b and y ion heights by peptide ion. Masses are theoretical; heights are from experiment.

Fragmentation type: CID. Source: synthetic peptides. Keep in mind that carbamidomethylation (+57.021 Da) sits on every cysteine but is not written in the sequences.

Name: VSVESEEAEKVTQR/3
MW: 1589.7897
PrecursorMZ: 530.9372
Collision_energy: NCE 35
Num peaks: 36
175.119 1 y1
187.108 5 b2
202.616 1 y3(2+)
252.150 1 y4(2+)
286.176 1 b3
303.178 1 y2
316.198 1 y5(2+)
380.719 1 y6(2+)
404.225 2 y3
415.219 3 b4
416.238 2 y7(2+)
480.759 3 y8(2+)
502.251 13 b5
503.294 9 y4
544.759 1 b10(2+)
545.280 3 y9(2+)
588.796 24 y10(2+)
594.293 1 b11(2+)
631.293 1 b6
631.389 1 y5
644.817 5 b12(2+)
653.318 44 y11(2+)
702.852 100 y12(2+)
708.846 1 b13(2+)
746.368 56 y13(2+)
760.336 1 b7
760.431 1 y6
831.373 1 b8
831.468 1 y7
960.416 1 b9
960.511 1 y8
1088.511 1 b10
1089.553 1 y9
1176.585 1 y10
1187.579 1 b11
1305.628 1 y11

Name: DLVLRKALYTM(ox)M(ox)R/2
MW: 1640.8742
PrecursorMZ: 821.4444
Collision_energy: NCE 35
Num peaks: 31
322.154 1 y2
328.187 2 b3
363.237 1 b6(2+)
423.696 1 y6(2+)
441.271 1 b4
455.298 1 b8(2+)
459.215 1 y7(2+)
469.190 1 y3
523.262 1 y8(2+)
536.829 1 b9(2+)
570.237 1 y4
587.353 1 b10(2+)
597.372 8 b5
601.313 1 y9(2+)
657.855 2 y10(2+)
707.389 5 y11(2+)
725.467 4 b6
733.301 7 y5
734.389 4 b12(2+)
763.931 100 y12(2+)
796.504 3 b7
846.385 2 y6
909.588 3 b8
917.422 5 y7
1045.517 10 y8
1072.651 4 b9
1173.699 1 b10
1314.702 1 y10
1320.734 1 b11
1413.771 1 y11
1467.770 3 b12

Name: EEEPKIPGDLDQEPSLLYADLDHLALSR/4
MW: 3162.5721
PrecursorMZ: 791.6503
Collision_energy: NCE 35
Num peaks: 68
223.640 1 y4(2+)
259.092 1 b2
262.151 1 y2
271.152 1 y7(3+)
280.182 1 y5(2+)
307.145 1 b5(2+)
348.711 1 y6(2+)
370.868 1 y10(3+)
375.235 1 y3
388.135 1 b3
412.213 1 b7(2+)
425.223 1 y11(3+)
440.724 1 b8(2+)
446.272 1 y4
462.767 1 y8(2+)
462.917 1 y12(3+)
485.188 1 b4
498.238 4 b9(2+)
500.612 1 y13(3+)
520.280 1 y9(2+)
529.623 1 y14(3+)
554.780 1 b10(2+)
559.356 1 y5
561.974 18 y15(3+)
612.293 1 b11(2+)
613.283 1 b5
637.330 5 y11(2+)
647.674 3 y17(3+)
676.322 3 b12(2+)
686.016 5 y18(3+)
693.872 5 y12(2+)
696.415 1 y6
723.711 3 y19(3+)
726.367 5 b6
740.844 16 b13(2+)
750.414 2 y13(2+)
762.053 1 y20(3+)
781.061 1 y21(3+)
811.442 1 y7
823.420 1 b7
842.457 100 y15(2+)
851.106 1 y23(3+)
880.441 1 b8
889.428 1 b16(2+)
906.978 21 y16(2+)
924.526 1 y8
930.455 1 b25(3+)
968.150 1 b26(3+)
969.170 3 y26(3+)
971.007 12 y17(2+)
995.468 1 b9
1012.184 1 y27(3+)
1028.521 12 y18(2+)
1039.553 1 y9
1063.020 1 b19(2+)
1108.552 2 b10
1110.590 1 y10
1142.576 1 y20(2+)
1219.614 1 y22(2+)
1223.579 2 b11
1273.654 1 y11
1276.156 1 y23(2+)
1351.638 1 b12
1386.738 1 y12
1480.680 1 b13
1499.822 1 y13
1683.906 1 y15
1812.949 1 y16

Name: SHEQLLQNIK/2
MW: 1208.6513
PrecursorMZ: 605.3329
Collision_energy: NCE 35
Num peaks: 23
225.098 53 b2
260.197 4 y2
298.145 1 b5(2+)
308.195 1 y5(2+)
354.141 25 b3
374.240 15 y3
418.717 1 b7(2+)
475.738 6 b8(2+)
482.199 15 b4
493.287 1 y8(2+)
502.298 24 y4
532.280 6 b9(2+)
561.817 20 y9(2+)
595.283 23 b5
615.382 32 y5
708.367 26 b6
728.466 27 y6
836.426 17 b7
856.525 43 y7
950.469 15 b8
985.568 100 y8
1063.553 19 b9
1122.627 1 y9

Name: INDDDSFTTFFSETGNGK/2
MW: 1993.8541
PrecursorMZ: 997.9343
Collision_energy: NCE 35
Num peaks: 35
318.177 2 y3
343.161 3 b3
375.199 8 y4
458.188 9 b4
476.246 20 y5
544.256 4 y10(2+)
573.215 13 b5
605.289 15 y6
660.247 6 b6
668.314 2 y12(2+)
692.321 100 y7
769.344 4 y14(2+)
807.316 15 b7
839.389 97 y8
884.371 7 y16(2+)
908.363 15 b8
941.392 14 y17(2+)
986.458 77 y9
1009.411 2 b9
1087.505 70 y10
1156.479 17 b10
1188.553 97 y11
1303.548 21 b11
1335.622 38 y12
1390.580 5 b12
1422.654 23 y13
1519.622 9 b13
1537.681 11 y14
1620.670 4 b14
1652.708 8 y15
1677.692 2 b15
1767.734 9 y16
1791.734 6 b16
1848.756 2 b17
1881.777 1 y17

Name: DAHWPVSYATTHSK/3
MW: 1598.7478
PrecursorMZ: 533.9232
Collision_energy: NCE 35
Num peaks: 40
186.106 1 y3(2+)
187.071 3 b2
234.145 10 y2
236.629 1 y4(2+)
255.608 1 b4(2+)
287.153 9 y5(2+)
304.135 12 b5(2+)
322.672 15 y6(2+)
324.130 19 b3
353.669 8 b6(2+)
371.204 9 y3
397.185 10 b7(2+)
404.203 27 y7(2+)
447.719 41 y8(2+)
472.251 100 y4
478.717 20 b8(2+)
497.254 4 y9(2+)
510.210 18 b4
514.235 24 b9(2+)
545.780 10 y10(2+)
564.759 5 b10(2+)
573.299 71 y5
607.262 18 b5
615.283 2 b11(2+)
638.820 52 y11(2+)
644.336 63 y6
683.812 13 b12(2+)
706.331 32 b6
707.349 23 y12(2+)
727.328 14 b13(2+)
742.868 3 y13(2+)
793.363 27 b7
807.400 20 y7
894.432 26 y8
956.426 9 b8
993.500 1 y9
1027.463 3 b9
1090.553 1 y10
1128.511 1 b10
1229.559 1 b11

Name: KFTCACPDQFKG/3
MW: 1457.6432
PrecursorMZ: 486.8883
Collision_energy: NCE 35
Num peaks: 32
189.113 1 b3(2+)
204.134 3 y2
240.134 1 y4(2+)
269.128 1 b4(2+)
276.171 2 b2
297.648 1 y5(2+)
304.647 11 b5(2+)
346.174 38 y6(2+)
351.203 3 y3
377.218 2 b3
384.662 100 b6(2+)
426.189 10 y7(2+)
433.188 1 b7(2+)
461.708 19 y8(2+)
479.261 5 y4
490.702 1 b8(2+)
537.249 6 b4
541.723 1 y9(2+)
554.731 5 b9(2+)
594.288 3 y5
608.286 15 b5
628.265 10 b10(2+)
665.781 3 y11(2+)
691.341 92 y6
692.313 43 b11(2+)
768.317 20 b6
851.372 3 y7
922.409 1 y8
980.396 1 b8
1082.439 1 y9
1108.455 1 b9
1255.523 1 b10

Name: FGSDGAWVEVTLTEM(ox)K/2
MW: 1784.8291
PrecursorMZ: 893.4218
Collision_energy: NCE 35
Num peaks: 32
292.129 1 b3
294.148 3 y2
407.156 6 b4
423.191 3 y3
464.178 1 b5
524.238 17 y4
533.278 1 y9(2+)
535.215 5 b6
626.318 2 y10(2+)
637.323 9 y5
690.347 5 y12(2+)
721.294 12 b7
738.370 29 y6
791.377 5 y14(2+)
819.888 7 y15(2+)
820.362 21 b8
837.439 100 y7
949.405 9 b9
966.481 52 y8
1048.473 15 b10
1065.550 46 y9
1149.521 5 b11
1251.629 38 y10
1262.605 6 b12
1322.666 5 y11
1363.653 3 b13
1379.688 9 y12
1492.695 1 b14
1494.714 2 y13
1581.746 1 y14
1638.768 1 y15
1639.731 1 b15

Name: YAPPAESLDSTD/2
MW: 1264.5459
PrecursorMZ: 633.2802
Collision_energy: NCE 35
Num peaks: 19
235.092 21 y2
235.108 21 b2
322.124 11 y3
332.160 4 b3
429.213 7 b4
437.151 45 y4
500.250 51 b5
550.235 26 y5
629.293 2 b6
637.268 3 y6
716.325 25 b7
766.310 52 y7
829.409 100 b8
837.347 8 y8
934.400 7 y9
944.436 39 b9
1031.453 40 y10
1031.468 40 b10
1132.516 21 b11

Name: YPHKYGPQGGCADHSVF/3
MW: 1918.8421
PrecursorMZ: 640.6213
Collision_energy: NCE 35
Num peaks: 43
245.126 1 y4(2+)
261.123 11 b2
263.642 1 b4(2+)
265.155 6 y2
352.187 2 y3
398.182 5 b3
418.174 1 y7(2+)
422.211 2 b7(2+)
446.685 1 y8(2+)
475.195 2 y9(2+)
486.240 5 b8(2+)
489.246 24 y4
514.751 9 b9(2+)
526.277 4 b4
543.262 13 b10(2+)
587.751 7 y11(2+)
604.273 2 y5
616.262 5 y12(2+)
623.277 7 b11(2+)
658.796 2 b12(2+)
675.310 3 y6
689.341 18 b5
716.309 17 b13(2+)
746.362 4 b6
761.841 29 y14(2+)
784.839 33 b14(2+)
828.355 24 b15(2+)
830.370 100 y15(2+)
835.340 5 y7
843.415 1 b7
877.889 40 b16(2+)
878.897 27 y16(2+)
892.362 5 y8
949.383 13 y9
971.473 1 b8
1028.495 1 b9
1077.442 1 y10
1085.516 1 b10
1174.495 1 y11
1231.516 1 y12
1394.579 1 y13
1431.611 1 b13
1522.674 1 y14

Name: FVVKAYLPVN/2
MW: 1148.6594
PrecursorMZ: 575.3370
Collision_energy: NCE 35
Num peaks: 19
232.129 1 y2
247.144 10 b2
329.182 53 y3
346.213 3 b3
411.250 1 b7(2+)
442.266 22 y4
459.776 54 b8(2+)
474.307 2 b4
509.310 52 b9(2+)
545.345 4 b5
605.329 1 y5
676.366 2 y6
708.408 27 b6
804.461 4 y7
821.492 100 b7
903.530 11 y8
918.545 1 b8
1002.598 1 y9
1017.613 22 b9

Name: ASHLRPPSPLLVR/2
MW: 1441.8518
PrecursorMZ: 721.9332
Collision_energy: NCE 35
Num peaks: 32
274.187 1 y2
296.135 9 b3
380.217 1 b7(2+)
387.271 2 y3
391.250 2 y7(2+)
409.219 9 b4
423.733 2 b8(2+)
439.777 1 y8(2+)
472.259 2 b9(2+)
500.355 3 y4
517.827 2 y9(2+)
528.801 11 b10(2+)
565.320 30 b5
574.369 7 y10(2+)
585.343 13 b11(2+)
597.408 4 y5
634.877 11 b12(2+)
642.899 10 y11(2+)
662.373 2 b6
684.440 7 y6
686.415 5 y12(2+)
759.426 1 b7
781.493 3 y7
846.458 4 b8
878.546 100 y8
943.511 1 b9
1034.647 1 y9
1056.595 6 b10
1147.731 1 y10
1169.679 7 b11
1268.747 26 b12
1284.790 1 y11

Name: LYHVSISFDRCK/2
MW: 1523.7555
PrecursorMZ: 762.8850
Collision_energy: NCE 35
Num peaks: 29
277.155 1 b2
307.143 2 y2
357.203 1 b6(2+)
406.690 1 y6(2+)
414.214 49 b3
463.232 25 y7(2+)
463.245 25 y3
474.253 1 b8(2+)
513.282 19 b4
556.282 4 y9(2+)
578.271 6 y4
600.314 10 b5
609.817 1 b10(2+)
624.811 85 y10(2+)
689.832 6 b11(2+)
706.343 17 y11(2+)
713.398 12 b6
725.340 13 y5
800.430 5 b7
812.372 47 y6
925.456 19 y7
947.499 2 b8
1012.488 100 y8
1062.526 18 b9
1111.556 39 y9
1218.627 5 b10
1248.615 5 y10
1378.657 1 b11
1411.679 1 y11

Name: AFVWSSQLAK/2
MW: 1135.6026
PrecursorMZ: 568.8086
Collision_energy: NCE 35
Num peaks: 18
218.150 4 y2
219.113 27 b2
318.181 25 b3
331.234 4 y3
410.222 1 y7(2+)
459.756 39 y8(2+)
504.261 16 b4
533.290 3 y9(2+)
546.325 16 y5
591.293 6 b5
633.357 41 y6
678.325 2 b6
806.383 4 b7
819.436 100 y7
918.504 41 y8
919.467 22 b8
990.504 17 b9
1065.573 1 y9